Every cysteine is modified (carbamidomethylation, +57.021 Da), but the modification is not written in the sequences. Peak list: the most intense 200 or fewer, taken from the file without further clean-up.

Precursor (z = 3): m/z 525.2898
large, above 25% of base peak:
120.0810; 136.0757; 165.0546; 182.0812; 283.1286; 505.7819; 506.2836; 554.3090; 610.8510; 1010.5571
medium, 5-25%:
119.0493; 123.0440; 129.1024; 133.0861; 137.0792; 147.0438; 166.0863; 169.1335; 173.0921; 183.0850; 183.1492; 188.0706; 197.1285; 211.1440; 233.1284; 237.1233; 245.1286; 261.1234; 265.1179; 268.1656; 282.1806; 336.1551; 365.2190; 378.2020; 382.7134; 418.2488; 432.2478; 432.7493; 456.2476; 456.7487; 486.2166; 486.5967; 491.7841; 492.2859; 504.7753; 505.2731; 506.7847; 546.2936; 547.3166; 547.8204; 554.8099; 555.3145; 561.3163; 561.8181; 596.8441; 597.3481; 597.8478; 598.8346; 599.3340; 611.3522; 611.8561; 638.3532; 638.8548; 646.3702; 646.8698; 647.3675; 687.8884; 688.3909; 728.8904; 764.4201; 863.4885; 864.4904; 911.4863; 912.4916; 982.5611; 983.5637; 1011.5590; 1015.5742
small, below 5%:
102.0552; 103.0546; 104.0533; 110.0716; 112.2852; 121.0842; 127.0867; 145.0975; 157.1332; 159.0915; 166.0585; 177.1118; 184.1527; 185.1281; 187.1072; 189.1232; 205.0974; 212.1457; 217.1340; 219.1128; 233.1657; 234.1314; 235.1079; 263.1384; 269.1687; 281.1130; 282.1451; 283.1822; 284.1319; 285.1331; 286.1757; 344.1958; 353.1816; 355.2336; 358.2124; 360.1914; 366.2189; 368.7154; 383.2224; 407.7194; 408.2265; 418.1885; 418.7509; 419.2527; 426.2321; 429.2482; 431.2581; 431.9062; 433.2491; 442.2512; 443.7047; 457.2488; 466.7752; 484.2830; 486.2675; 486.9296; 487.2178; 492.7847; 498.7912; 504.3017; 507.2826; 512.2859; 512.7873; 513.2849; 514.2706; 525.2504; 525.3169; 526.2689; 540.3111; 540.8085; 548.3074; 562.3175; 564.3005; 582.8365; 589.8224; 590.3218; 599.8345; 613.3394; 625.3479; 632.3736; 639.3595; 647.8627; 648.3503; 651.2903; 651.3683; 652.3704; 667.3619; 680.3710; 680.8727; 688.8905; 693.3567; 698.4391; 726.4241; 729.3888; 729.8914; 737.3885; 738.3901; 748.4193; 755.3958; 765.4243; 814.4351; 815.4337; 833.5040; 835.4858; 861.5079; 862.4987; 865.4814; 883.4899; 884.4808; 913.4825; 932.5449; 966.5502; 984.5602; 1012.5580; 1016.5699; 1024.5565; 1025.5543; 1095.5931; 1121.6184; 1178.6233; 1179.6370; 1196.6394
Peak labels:
* 182.08 = y1 +Y
* 283.13 = y2 +T
* 564.30 = y5 +PLA
* 197.13 = b2 +VP
* 360.19 = b3 +Y
* 613.34 = b5 +PR
* 726.42 = b6 +I
* 863.49 = b7 +H
* 432.25 = b7^2+
* 1010.56 = b8 +F
* 505.78 = b8^2+
* 554.31 = b9^2+ +P
* 610.85 = b10^2+ +L
* 646.37 = b11^2+ +A
* 265.12 = y2-H2O
* 336.16 = y3-H2O
* 546.29 = y5-H2O
* 693.36 = y6-H2O
* 598.83 = y10-H2O^2+
* 728.89 = y12-H2O^2+
* 687.89 = b12-H2O^2+
* 169.13 = a2
* 698.44 = a6
* 982.56 = a8
* 145.10 = int. AT-CO
* 157.13 = int. LA-CO
* 173.09 = int. AT
* 183.15 = int. PL-CO
* 185.13 = int. LA
* 211.14 = int. PL
* 217.13 = int. FP-CO
* 233.13 = int. PY-CO
* 245.13 = int. FP
* 261.12 = int. PY
* 268.17 = int. LAT-H2O
* 282.18 = int. PLA
* 285.13 = int. HF
* 286.18 = int. LAT
* 358.21 = int. FPL
* 429.25 = int. FPLA
* 504.30 = int. PRIH
* 651.37 = int. PRIHF
* 764.42 = int. PYPRIH
* 110.07 = imm. H
* 120.08 = imm. F
* 136.08 = imm. Y
* 121.08 = imm. F isotope
* 137.08 = imm. Y isotope
* 183.09 = y1 isotope
* 184.15 = int. PL-CO isotope
* 212.15 = int. PL isotope
* 234.13 = int. PY-CO isotope
* 269.17 = int. LAT-H2O isotope
* 283.18 = int. PLA isotope
* 284.13 = y2 isotope
* 432.75 = b7^2+ isotope
* 433.25 = b7^2+ 2nd isotope
* 506.28 = b8^2+ isotope
* 506.78 = b8^2+ 2nd isotope
* 507.28 = b8^2+ 3rd isotope
* 554.81 = b9^2+ isotope
* 555.31 = b9^2+ 2nd isotope
* 599.33 = y10-H2O^2+ isotope
* 599.83 = y10-H2O^2+ 2nd isotope
* 611.35 = b10^2+ isotope
* 611.86 = b10^2+ 2nd isotope
* 646.87 = b11^2+ isotope
* 647.37 = b11^2+ 2nd isotope
* 652.37 = int. PRIHF isotope
* 688.39 = b12-H2O^2+ isotope
* 688.89 = b12-H2O^2+ 2nd isotope
* 729.39 = y12-H2O^2+ isotope
* 729.89 = y12-H2O^2+ 2nd isotope
* 765.42 = int. PYPRIH isotope
* 864.49 = b7 isotope
* 983.56 = a8 isotope
* 984.56 = a8 2nd isotope
* 1011.56 = b8 isotope
* 1012.56 = b8 2nd isotope
Leading candidate: VPYPRIHFPLATY [secure, 99%]
Mods: none | Share of listed intensity explained: 61% | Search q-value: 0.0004 | Measured neutral mass: 1572.848 Da

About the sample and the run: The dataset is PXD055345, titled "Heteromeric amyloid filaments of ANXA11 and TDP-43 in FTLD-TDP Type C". Derived from Homo sapiens. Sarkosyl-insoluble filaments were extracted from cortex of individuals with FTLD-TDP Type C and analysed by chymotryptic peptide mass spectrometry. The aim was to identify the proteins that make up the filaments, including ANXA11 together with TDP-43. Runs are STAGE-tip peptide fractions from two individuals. Digested with chymotrypsin. Measured on Q Exactive Plus (HCD).